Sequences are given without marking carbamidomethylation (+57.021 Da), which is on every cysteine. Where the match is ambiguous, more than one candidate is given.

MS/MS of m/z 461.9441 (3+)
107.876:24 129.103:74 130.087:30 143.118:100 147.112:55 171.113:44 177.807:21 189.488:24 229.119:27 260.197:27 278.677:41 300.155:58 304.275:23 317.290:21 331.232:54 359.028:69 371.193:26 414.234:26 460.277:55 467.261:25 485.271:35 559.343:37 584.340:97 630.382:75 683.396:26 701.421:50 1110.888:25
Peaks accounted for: y1 = 147.11, y2 = 260.20, y3 = 331.23, y4 = 460.28, y5 = 559.34, y6 = 630.38, y7 = 701.42, b2 = 171.11, b4 = 414.23, b5 = 485.27, b6 = 584.34, y1-H2O = 129.10, y1-NH3 = 130.09, b5-H2O = 467.26, a2 = 143.12, int(ID) = 229.12, int(AVE) = 300.16, int(AAVE) = 371.19
Match: GIDKAVVAAVEALK, secure
Modifications: none
Formula: C62H110N16O19
Monoisotopic mass: 1382.8133 Da
Mass error: -2.1 ppm
Explained intensity: 77%
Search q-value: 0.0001
Observed mass: 1382.810 Da

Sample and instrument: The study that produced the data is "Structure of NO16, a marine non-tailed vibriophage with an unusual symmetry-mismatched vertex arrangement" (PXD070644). Organisms in this study: Vibrio anguillarum and Elsinorevirus NO16. Experimental condition: material: SDS-PAGE gel band (60 kDa) of purified phage preparation; extract: in-gel trypsin digestion. The proteins had been digested by trypsin. The measurements used Orbitrap Exploris 240 as the mass spectrometer and HCD for fragmentation.